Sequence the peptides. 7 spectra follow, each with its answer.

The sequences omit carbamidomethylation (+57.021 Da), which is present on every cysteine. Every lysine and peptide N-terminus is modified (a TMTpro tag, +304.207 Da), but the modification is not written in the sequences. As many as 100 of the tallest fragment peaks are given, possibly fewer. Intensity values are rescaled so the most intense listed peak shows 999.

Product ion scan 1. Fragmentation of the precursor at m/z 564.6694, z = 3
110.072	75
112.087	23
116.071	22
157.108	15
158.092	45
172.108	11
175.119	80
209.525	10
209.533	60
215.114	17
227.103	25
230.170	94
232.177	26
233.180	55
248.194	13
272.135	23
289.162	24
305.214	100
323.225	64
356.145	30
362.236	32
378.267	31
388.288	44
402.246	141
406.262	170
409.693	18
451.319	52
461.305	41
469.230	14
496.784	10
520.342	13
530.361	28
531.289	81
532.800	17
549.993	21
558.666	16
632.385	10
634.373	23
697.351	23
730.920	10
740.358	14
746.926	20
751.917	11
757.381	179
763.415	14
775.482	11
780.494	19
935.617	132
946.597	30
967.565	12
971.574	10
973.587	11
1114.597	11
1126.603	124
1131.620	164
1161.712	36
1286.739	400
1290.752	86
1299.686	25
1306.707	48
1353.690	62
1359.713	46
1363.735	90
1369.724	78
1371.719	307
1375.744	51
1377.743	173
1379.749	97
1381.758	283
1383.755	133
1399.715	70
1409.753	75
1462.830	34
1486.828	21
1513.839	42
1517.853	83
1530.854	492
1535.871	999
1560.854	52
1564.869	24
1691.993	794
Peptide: TPKPEELGGR 0.99
Calculated monoisotopic mass: 1690.9863 Da
Marked peaks:
m/z 175.12: y1+
m/z 289.16: y3+
m/z 402.25: y4+
m/z 531.29: y5+
m/z 757.38: y7+
m/z 1286.74: y9+
m/z 406.26: b1+
m/z 935.62: b3+
m/z 1161.71: b5+
m/z 1290.75: b6+
m/z 157.11: y1-H2O+
m/z 158.09: y1-NH3+
m/z 215.11: y2-NH3+
m/z 272.14: y3-NH3+
m/z 740.36: y7-NH3+
m/z 378.27: a1+
m/z 558.67: prec-H2O+++
m/z 1691.99: prec+
m/z 356.15: int(PEE)
m/z 469.23: int(PEEL)
m/z 112.09: Imm-R-NH3
m/z 305.21: tag ion

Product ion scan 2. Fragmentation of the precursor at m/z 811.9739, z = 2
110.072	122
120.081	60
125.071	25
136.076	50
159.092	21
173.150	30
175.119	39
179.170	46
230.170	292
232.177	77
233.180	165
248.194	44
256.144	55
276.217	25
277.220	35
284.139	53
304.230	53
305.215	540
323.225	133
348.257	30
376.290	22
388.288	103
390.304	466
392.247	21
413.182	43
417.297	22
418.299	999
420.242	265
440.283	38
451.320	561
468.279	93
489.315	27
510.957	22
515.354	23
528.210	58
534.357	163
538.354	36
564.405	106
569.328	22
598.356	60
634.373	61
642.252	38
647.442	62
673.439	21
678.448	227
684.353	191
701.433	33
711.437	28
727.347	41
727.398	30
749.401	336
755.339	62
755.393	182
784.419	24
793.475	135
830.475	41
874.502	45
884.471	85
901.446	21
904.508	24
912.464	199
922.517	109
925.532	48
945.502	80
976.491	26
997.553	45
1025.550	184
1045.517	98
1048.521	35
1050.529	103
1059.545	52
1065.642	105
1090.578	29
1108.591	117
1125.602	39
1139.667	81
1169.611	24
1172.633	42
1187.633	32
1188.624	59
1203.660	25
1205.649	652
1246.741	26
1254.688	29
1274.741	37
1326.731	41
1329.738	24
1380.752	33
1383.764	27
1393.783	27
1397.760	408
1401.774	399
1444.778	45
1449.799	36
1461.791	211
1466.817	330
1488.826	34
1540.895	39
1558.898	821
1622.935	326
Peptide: LPWEDNLK 0.99
Calculated monoisotopic mass: 1621.9325 Da
Marked peaks:
m/z 451.32: y1+
m/z 564.41: y2+
m/z 678.45: y3+
m/z 793.48: y4+
m/z 922.52: y5+
m/z 1108.59: y6+
m/z 1205.65: y7+
m/z 418.30: b1+
m/z 515.35: b2+
m/z 701.43: b3+
m/z 830.48: b4+
m/z 945.50: b5+
m/z 1059.55: b6+
m/z 1172.63: b7+
m/z 904.51: y5-H2O+
m/z 1090.58: y6-H2O+
m/z 1187.63: y7-H2O+
m/z 1188.62: y7-NH3+
m/z 390.30: a1+
m/z 673.44: a3+
m/z 1622.94: prec+
m/z 413.18: int(PWE)
m/z 528.21: int(PWED)
m/z 642.25: int(PWEDN)
m/z 755.34: int(PWEDNL)
m/z 159.09: Imm-W
m/z 305.22: tag ion

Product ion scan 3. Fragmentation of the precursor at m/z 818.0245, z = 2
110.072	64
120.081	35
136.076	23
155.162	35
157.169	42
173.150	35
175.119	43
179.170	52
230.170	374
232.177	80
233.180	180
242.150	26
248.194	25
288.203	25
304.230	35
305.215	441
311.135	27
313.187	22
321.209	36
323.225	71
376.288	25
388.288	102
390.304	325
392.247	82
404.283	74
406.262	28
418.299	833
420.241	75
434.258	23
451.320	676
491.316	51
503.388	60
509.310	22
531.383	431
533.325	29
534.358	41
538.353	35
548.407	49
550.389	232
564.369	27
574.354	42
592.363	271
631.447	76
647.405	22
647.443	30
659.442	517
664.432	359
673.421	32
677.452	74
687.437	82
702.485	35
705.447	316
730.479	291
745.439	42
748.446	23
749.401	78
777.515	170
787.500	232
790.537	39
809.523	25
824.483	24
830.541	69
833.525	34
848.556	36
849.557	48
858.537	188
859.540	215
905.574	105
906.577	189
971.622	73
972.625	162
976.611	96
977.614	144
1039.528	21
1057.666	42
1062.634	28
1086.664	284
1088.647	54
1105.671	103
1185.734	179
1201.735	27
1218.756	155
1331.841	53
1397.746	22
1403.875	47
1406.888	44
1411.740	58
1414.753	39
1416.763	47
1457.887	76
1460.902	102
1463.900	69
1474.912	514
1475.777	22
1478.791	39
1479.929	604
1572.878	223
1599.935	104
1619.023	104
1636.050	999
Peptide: LLQAGALNVK 0.99
Calculated monoisotopic mass: 1634.0376 Da
Marked peaks:
m/z 451.32: y1+
m/z 550.39: y2+
m/z 664.43: y3+
m/z 777.52: y4+
m/z 848.56: y5+
m/z 905.57: y6+
m/z 976.61: y7+
m/z 418.30: b1+
m/z 531.38: b2+
m/z 659.44: b3+
m/z 730.48: b4+
m/z 787.50: b5+
m/z 858.54: b6+
m/z 971.62: b7+
m/z 647.41: y3-NH3+
m/z 390.30: a1+
m/z 503.39: a2+
m/z 631.45: a3+
m/z 702.49: a4+
m/z 830.54: a6+
m/z 242.15: int(GAL)
m/z 313.19: int(LQA)
m/z 305.22: tag ion

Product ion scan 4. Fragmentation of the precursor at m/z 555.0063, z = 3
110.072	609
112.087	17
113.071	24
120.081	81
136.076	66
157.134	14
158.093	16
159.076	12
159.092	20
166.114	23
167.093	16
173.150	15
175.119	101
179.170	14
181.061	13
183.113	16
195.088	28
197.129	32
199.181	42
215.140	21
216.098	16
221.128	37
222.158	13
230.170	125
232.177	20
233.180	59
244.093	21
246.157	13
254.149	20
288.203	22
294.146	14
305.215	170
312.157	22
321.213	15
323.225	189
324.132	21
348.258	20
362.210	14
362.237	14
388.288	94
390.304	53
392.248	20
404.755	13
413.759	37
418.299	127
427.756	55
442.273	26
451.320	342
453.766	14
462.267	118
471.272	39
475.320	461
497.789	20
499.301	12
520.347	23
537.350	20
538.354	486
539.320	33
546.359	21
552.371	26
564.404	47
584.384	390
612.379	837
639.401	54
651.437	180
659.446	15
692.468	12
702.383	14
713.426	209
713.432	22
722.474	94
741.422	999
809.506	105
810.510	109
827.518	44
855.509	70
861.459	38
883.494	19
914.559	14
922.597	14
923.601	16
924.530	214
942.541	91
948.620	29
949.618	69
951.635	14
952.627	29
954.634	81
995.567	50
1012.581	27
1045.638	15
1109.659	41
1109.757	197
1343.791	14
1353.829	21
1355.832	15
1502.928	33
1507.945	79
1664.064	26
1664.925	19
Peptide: IGHEISAISK 0.99
Calculated monoisotopic mass: 1661.9962 Da
Marked peaks:
m/z 451.32: y1+
m/z 538.35: y2+
m/z 651.44: y3+
m/z 722.47: y4+
m/z 809.51: y5+
m/z 922.60: y6+
m/z 418.30: b1+
m/z 475.32: b2+
m/z 612.38: b3+
m/z 741.42: b4+
m/z 427.76: b5++
m/z 471.27: b6++
m/z 1012.58: b7+
m/z 520.35: y2-H2O+
m/z 362.21: b4-H2O++
m/z 462.27: b6-H2O++
m/z 497.79: b7-H2O++
m/z 390.30: a1+
m/z 584.38: a3+
m/z 713.43: a4+
m/z 159.08: int(SA)
m/z 167.09: int(GH-CO)
m/z 195.09: int(GH)
m/z 324.13: int(GHE)
m/z 110.07: Imm-H
m/z 305.22: tag ion
m/z 810.51: y5+ iso1
m/z 923.60: y6+ iso1

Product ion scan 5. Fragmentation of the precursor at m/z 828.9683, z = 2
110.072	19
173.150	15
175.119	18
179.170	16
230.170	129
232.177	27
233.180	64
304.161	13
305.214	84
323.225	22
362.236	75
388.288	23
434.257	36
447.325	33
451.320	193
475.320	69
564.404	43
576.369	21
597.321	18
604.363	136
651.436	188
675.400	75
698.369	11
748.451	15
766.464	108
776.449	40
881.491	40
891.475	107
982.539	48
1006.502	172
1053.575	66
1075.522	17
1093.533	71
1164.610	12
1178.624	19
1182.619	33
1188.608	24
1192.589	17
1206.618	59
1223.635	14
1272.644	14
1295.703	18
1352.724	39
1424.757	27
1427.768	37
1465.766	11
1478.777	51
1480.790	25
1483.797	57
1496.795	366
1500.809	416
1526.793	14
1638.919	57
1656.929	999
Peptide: GLEATDDSLK 0.99
Calculated monoisotopic mass: 1655.9227 Da
Marked peaks:
m/z 451.32: y1+
m/z 564.40: y2+
m/z 651.44: y3+
m/z 766.46: y4+
m/z 881.49: y5+
m/z 982.54: y6+
m/z 1053.58: y7+
m/z 1182.62: y8+
m/z 1295.70: y9+
m/z 362.24: b1+
m/z 475.32: b2+
m/z 604.36: b3+
m/z 675.40: b4+
m/z 776.45: b5+
m/z 891.48: b6+
m/z 1006.50: b7+
m/z 1093.53: b8+
m/z 1206.62: b9+
m/z 748.45: y4-H2O+
m/z 1164.61: y8-H2O+
m/z 1075.52: b8-H2O+
m/z 1188.61: b9-H2O+
m/z 447.33: a2+
m/z 576.37: a3+
m/z 1178.62: a9+
m/z 1656.93: prec+
m/z 305.21: tag ion

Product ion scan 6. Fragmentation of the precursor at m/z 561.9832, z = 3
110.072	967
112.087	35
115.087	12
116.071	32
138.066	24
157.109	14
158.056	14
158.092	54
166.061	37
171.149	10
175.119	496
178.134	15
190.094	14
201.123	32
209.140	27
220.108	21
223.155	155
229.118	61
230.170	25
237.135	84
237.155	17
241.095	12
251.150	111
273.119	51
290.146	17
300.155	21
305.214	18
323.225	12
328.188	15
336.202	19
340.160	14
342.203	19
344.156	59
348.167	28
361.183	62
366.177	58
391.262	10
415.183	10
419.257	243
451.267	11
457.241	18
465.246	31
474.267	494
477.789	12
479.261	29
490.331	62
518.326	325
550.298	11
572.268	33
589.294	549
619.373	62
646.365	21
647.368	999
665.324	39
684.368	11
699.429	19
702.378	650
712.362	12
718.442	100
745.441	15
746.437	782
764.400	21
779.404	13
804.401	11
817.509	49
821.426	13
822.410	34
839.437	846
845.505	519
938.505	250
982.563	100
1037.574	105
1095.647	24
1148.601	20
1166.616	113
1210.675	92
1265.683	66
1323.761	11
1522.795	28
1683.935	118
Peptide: NVEVVHIDIADR 0.99
Calculated monoisotopic mass: 1682.9276 Da
Marked peaks:
m/z 175.12: y1+
m/z 290.15: y2+
m/z 361.18: y3+
m/z 474.27: y4+
m/z 589.29: y5+
m/z 702.38: y6+
m/z 839.44: y7+
m/z 938.51: y8+
m/z 1037.57: y9+
m/z 1166.62: y10+
m/z 1265.68: y11+
m/z 419.26: b1+
m/z 518.33: b2+
m/z 647.37: b3+
m/z 746.44: b4+
m/z 845.51: b5+
m/z 982.56: b6+
m/z 1095.65: b7+
m/z 1210.68: b8+
m/z 1323.76: b9+
m/z 157.11: y1-H2O+
m/z 158.09: y1-NH3+
m/z 273.12: y2-NH3+
m/z 344.16: y3-NH3+
m/z 457.24: y4-NH3+
m/z 572.27: y5-NH3+
m/z 684.37: y6-H2O+
m/z 821.43: y7-H2O+
m/z 822.41: y7-NH3+
m/z 1148.60: y10-H2O+
m/z 391.26: a1+
m/z 490.33: a2+
m/z 619.37: a3+
m/z 718.44: a4+
m/z 817.51: a5+
m/z 1683.94: prec+
m/z 201.12: int(VE-CO)
m/z 209.14: int(VH-CO)
m/z 223.16: int(HI-CO)
m/z 229.12: int(VE)
m/z 237.14: int(VH)
m/z 251.15: int(HI)
m/z 300.16: int(DIA)
m/z 328.19: int(VEV)
m/z 336.20: int(VVH)
m/z 342.20: int(IDI)
m/z 366.18: int(HID)
m/z 415.18: int(DIAD)
m/z 465.25: int(EVVH)
m/z 479.26: int(HIDI)
m/z 110.07: Imm-H
m/z 112.09: Imm-R-NH3
m/z 305.21: tag ion

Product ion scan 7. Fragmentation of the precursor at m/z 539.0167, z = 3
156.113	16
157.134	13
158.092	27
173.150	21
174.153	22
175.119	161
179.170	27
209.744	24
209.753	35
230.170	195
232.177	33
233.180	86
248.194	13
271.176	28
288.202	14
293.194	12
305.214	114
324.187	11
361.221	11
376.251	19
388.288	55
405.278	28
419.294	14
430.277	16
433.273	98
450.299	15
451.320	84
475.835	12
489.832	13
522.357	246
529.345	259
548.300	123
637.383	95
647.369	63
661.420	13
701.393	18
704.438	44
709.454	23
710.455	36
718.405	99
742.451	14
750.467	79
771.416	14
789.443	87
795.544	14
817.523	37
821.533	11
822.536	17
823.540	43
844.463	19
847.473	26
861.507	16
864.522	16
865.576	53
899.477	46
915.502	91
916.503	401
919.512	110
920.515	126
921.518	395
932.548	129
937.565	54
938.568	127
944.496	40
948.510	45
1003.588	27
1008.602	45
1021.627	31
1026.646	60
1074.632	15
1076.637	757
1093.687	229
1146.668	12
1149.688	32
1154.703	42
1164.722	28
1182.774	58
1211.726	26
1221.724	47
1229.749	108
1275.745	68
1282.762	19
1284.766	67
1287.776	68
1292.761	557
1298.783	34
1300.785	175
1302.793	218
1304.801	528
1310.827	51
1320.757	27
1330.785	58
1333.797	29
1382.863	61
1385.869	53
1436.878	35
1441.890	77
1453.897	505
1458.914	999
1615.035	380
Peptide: GAKIDAK 0.90
Calculated monoisotopic mass: 1614.0286 Da
Marked peaks:
m/z 451.32: y1+
m/z 522.36: y2+
m/z 637.38: y3+
m/z 750.47: y4+
m/z 1182.77: y5+
m/z 433.27: b2+
m/z 865.58: b3+
m/z 489.83: b4++
m/z 1093.69: b5+
m/z 1164.72: b6+
m/z 405.28: a2+
m/z 1615.04: prec+
m/z 305.21: tag ion

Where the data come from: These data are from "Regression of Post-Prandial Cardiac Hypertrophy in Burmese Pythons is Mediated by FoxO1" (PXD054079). The sample was taken from Python bivittatus. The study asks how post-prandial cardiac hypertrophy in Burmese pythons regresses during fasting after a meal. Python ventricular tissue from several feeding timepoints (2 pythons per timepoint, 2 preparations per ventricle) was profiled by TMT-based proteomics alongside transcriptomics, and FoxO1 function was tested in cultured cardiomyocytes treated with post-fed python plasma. Ventricle lysed in SDS buffer, reduced/alkylated, SP3 digestion with Lys-C/trypsin, TMTpro 16-plex labelling, high-pH reversed-phase fractionation into 12 fractions, nano C18 LC on Q Exactive HF-X, HCD MS2 data-dependent top-15. Protease for the digest: trypsin. Acquired on Q Exactive HF-X. The peak lists were processed by MaxQuant, which moves fragments of known charge to their 1+ m/z.